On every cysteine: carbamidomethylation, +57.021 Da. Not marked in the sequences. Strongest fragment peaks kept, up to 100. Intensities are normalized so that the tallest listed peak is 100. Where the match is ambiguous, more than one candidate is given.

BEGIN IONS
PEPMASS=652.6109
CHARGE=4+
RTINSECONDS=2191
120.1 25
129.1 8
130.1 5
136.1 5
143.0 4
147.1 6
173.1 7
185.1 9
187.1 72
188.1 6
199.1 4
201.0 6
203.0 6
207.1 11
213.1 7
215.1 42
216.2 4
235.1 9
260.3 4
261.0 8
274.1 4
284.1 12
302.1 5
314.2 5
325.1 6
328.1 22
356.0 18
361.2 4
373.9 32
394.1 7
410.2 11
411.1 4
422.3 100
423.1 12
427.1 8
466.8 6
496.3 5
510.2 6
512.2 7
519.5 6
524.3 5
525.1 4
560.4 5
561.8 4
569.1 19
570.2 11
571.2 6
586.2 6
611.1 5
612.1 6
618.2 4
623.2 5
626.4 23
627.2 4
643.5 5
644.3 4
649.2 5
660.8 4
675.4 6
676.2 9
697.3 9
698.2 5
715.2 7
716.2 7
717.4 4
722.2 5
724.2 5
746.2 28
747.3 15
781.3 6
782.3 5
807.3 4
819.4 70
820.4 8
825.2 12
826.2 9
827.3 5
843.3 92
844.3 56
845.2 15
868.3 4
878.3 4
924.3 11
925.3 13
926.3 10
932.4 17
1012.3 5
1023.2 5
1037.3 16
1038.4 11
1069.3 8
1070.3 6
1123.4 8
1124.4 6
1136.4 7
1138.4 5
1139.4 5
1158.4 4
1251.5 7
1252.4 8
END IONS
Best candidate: TIIVTIVHDMQVVDSLPPNLFQK - 99%
PTMs: none; Error: +0.1 ppm; Bonds covered: 12 of 22; Stretches of unproven order: T1-I2, T5-M10, V13-L16, F21-Q22
Fragment annotation: 120.1 is F immonium; 147.1 is y(1); 187.1 is a(2); 215.1 is b(2); 328.1 is b(3); 373.9 is y(6)++; 422.3 is y(3); 423.1 is y(3) iso1; 427.1 is b(4); 510.2 is b(5)-H2O; 626.4 is b(11)++; 649.2 is y(5); 676.2 is b(12)++; 746.2 is y(6); 747.3 is y(6) iso1; 843.3 is y(7); 844.3 is y(7) iso1; 1037.3 is b(19)++; 1123.4 is b(10); 1124.4 is b(10) iso1; 1251.5 is b(11)

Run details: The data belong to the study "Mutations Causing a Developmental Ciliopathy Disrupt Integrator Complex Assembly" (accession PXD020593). The study's record names Drosophila melanogaster and Homo sapiens. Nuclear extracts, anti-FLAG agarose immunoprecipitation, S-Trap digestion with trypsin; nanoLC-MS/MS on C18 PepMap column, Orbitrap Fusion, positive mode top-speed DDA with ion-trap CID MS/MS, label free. Sample conditions: strain: S2. Proteins were subjected to digestion with trypsin. Spectra were acquired on Orbitrap Fusion. Fragment m/z values are accurate only to about 0.5.